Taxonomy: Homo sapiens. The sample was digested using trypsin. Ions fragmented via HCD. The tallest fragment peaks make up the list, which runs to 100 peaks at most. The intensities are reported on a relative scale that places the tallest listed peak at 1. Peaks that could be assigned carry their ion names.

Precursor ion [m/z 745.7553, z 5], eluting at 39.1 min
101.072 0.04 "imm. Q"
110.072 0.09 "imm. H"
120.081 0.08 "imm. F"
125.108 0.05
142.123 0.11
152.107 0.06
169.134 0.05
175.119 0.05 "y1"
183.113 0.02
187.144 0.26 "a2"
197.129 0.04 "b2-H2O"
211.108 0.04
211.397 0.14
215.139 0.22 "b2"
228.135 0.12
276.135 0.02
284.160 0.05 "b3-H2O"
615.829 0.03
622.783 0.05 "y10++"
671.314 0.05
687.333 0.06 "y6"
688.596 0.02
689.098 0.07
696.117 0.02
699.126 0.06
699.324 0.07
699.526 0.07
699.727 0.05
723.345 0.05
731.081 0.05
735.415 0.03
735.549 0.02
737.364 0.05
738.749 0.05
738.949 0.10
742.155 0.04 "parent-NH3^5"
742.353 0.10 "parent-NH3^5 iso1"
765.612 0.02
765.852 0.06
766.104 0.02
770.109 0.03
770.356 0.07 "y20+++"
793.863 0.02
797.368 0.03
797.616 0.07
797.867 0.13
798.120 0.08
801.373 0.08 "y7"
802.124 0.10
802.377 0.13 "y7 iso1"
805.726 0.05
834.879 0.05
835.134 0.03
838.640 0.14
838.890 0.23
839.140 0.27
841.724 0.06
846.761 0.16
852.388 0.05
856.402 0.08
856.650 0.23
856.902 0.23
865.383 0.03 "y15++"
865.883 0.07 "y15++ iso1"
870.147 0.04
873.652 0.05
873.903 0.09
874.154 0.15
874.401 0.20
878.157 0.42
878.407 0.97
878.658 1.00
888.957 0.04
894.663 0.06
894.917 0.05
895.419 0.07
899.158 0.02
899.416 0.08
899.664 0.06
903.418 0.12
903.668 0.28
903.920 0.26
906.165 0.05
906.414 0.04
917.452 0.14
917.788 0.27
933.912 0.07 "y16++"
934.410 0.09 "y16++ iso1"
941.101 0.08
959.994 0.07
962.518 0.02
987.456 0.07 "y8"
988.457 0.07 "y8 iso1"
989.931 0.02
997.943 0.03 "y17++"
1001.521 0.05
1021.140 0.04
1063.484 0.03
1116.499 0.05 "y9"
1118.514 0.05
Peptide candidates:
1) LTSAFQQQHLNFSQVQHFGSGHQEWNGNFGHR isolated at M+1 [85%]
2) something unlisted [15%]
Modified residues: none
Chemical formula: C165H231N53O48
Calculated mass: 3722.7264 Da
Bonds covered: 11 of 31
Protein match: Homeodomain-interacting protein kinase 3 (HIPK3, Q9H422)
Residues: 1044-1075
Neutral mass: 3723.740 Da (M+1 peak)